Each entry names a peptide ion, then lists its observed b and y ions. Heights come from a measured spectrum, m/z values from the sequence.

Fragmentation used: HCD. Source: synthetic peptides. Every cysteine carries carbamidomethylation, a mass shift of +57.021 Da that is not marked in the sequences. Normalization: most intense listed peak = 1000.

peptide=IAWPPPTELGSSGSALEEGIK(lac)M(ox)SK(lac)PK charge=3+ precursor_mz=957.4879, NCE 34
147.113 <279> y1
185.128 <370> b2
244.166 <1000> y2
371.208 <250> b3
444.282 <248> y3
468.261 <167> b4
531.314 <188> y4
678.349 <271> y5
878.465 <381> y6
1048.571 <272> y8
1177.613 <343> y9
1250.628 <275> y23++
1306.656 <212> y10
1419.740 <143> y11

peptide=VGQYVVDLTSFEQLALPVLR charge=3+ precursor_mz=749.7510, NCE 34
175.119 <955> y1
285.156 <315> b3
484.324 <1000> y4
547.287 <400> b5
597.408 <511> y5
668.445 <949> y6
781.529 <475> y7
909.588 <302> y8

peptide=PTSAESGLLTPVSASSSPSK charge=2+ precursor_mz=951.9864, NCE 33
147.113 <121> y1
199.108 <9> b2
286.140 <26> b3
357.177 <572> b4
486.219 <14> b5
524.269 <12> y11++
573.251 <28> b6
630.273 <334> b7
743.357 <191> b8
856.441 <60> b9
957.489 <20> b10
1047.532 <1000> y11
1160.616 <516> y12
1273.700 <213> y13
1546.796 <225> y16

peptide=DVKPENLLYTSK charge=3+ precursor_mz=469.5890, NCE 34
147.113 <376> y1
168.100 <24> y3++
215.103 <127> b2
234.145 <863> y2
249.632 <27> y4++
335.193 <566> y3
342.172 <31> b6++
498.256 <1000> y4
532.785 <27> y9++
569.293 <154> b5
596.832 <67> y10++
611.340 <482> y5
683.336 <463> b6
724.424 <94> y6
796.420 <236> b7
838.467 <35> y7
1064.562 <81> y9